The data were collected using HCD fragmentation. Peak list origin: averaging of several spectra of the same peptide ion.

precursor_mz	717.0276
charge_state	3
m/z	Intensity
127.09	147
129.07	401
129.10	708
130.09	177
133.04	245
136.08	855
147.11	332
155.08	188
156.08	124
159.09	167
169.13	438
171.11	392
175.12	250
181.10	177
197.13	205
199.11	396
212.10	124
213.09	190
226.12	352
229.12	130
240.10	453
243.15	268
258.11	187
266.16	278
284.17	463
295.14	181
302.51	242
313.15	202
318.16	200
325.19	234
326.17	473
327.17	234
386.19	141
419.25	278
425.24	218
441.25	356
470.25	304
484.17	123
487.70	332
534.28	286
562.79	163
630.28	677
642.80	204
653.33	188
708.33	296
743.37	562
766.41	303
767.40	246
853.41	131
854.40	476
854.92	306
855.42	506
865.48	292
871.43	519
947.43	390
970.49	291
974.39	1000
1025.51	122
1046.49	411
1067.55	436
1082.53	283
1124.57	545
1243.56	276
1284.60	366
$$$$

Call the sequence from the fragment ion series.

The precursor at m/z 717.0276, charge 3+, has a neutral mass of 2148.061 Da.

Starting from water plus a proton (19.018), the y series reads from the C-terminus:
y1 147.11: +128.09 = K
y2 284.17: +137.06 = H
y3 470.25: +186.08 = W
y 630.28: +160.03 = a gap that may be C + G (this step gives no order)
y 743.37: +113.09 = L/I
y 871.43: +128.06 = Q
y 970.49: +99.06 = V
y 1067.55: +97.06 = P
y 1124.57: +57.02 = G
y 1284.60: +160.03 = a gap that may be C + G (this step gives no order)
Step from the final y ion to the whole peptide (MH+): 864.47 = a gap, not read here

b ions: N-terminus first, starting mass one proton (1.007):
b2 199.11: +198.10 = a gap that may be P + T (this step gives no order)
b3 313.15: +114.04 = N
b4 441.25: +128.10 = K
b6 653.33: +212.08 = a gap that may be D + P (this step gives no order)
b7 766.41: +113.08 = L/I
b8 865.48: +99.07 = V
b 1025.51: +160.03 = a gap that may be C + G (this step gives no order)
b 1082.53: +57.02 = G

So far the sequence reads {198.10}NK{212.08}LV{160.03}GPVQL{160.03}WHK, with masses in place of the unread parts. I and L are not distinguished.

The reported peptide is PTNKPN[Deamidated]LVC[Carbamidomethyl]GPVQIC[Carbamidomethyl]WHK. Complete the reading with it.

198.10 Da is PT, whose residues add up to 198.100.
212.08 Da is PN[Deamidated], whose residues add up to 212.080.
160.03 Da is C[Carbamidomethyl], whose residues add up to 160.031.
160.03 Da is C[Carbamidomethyl], whose residues add up to 160.031.
The peptide's calculated mass is 2148.061 Da.

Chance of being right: 99%
Labelled peaks:
147.11: y1
284.17: y2
470.25: y3
630.28: y4
743.37: y5
871.43: y6
970.49: y7
1067.55: y8
534.28: y8(2+)
1124.57: y9
562.79: y9(2+)
1284.60: y10
642.80: y10(2+)
854.92: y14(2+)
199.11: b2
313.15: b3
441.25: b4
653.33: b6
327.17: b6(2+)
766.41: b7
865.48: b8
1025.51: b9
1082.53: b10
129.10: y1-18
130.09: y1-17
266.16: y2-18
854.40: y6-17
181.10: b2-18
295.14: b3-18
318.16: b6-18(2+)
171.11: a2
127.09: int. GP-28
155.08: int. GP
169.13: int. PV-28
197.13: int. PV
213.09: int. PN[Deamidated]
229.12: int. N[Deamidated]L
243.15: int. NK
325.19: int. PVQ
326.17: int. PN[Deamidated]L
425.24: int. PN[Deamidated]LV
484.17: int. C[Carbamidomethyl]WH
133.04: imm C(cam)
159.09: imm W
855.42: y14(2+)+i